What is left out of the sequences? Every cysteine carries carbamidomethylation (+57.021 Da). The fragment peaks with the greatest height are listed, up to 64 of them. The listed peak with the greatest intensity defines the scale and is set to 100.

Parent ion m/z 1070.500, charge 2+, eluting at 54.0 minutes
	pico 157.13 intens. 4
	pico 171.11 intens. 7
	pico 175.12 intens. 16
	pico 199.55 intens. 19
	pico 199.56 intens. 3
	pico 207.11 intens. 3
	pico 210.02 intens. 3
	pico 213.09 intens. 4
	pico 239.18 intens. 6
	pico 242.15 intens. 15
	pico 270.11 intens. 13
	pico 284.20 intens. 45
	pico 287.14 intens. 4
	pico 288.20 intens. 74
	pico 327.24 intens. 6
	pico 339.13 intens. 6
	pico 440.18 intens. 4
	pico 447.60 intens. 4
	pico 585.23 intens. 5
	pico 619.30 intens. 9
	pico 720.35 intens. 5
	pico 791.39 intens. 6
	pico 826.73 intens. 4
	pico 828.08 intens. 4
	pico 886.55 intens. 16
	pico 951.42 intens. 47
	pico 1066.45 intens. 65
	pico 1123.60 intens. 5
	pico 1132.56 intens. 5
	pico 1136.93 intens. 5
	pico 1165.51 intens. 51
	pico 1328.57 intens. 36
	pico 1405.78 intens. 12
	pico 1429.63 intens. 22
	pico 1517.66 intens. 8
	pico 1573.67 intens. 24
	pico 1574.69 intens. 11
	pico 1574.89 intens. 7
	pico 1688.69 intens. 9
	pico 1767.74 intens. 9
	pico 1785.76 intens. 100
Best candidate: LGLAPDGSTYVDCATSEDIR
Confidence: firm
Modifications: only the fixed ones
Calculated monoisotopic mass: 2138.9790 Da
Backbone bonds with an ion: 15 of 19
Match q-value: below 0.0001
Source protein: Putative myotrophin (A0A3Q0KHR8)
Location: 94-113
Protein's organism: Schistosoma mansoni
Assignments:
171.11 b2
175.12 y1
213.09 int. PD
242.15 int. GLA
270.11 int. PDG
284.20 b3
288.20 y2
619.30 y5
720.35 y6
791.39 y7
951.42 y8
1066.45 y9
1165.51 y10
1328.57 y11
1429.63 y12
1573.67 y14
1688.69 y15
1767.74 y16-H2O
1785.76 y16

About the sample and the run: Sampled organism(s): Schistosoma mansoni. Experimental condition: material: esophageal fragment; time: adult, 45 days after mouse infection. Protein cleavage by trypsin.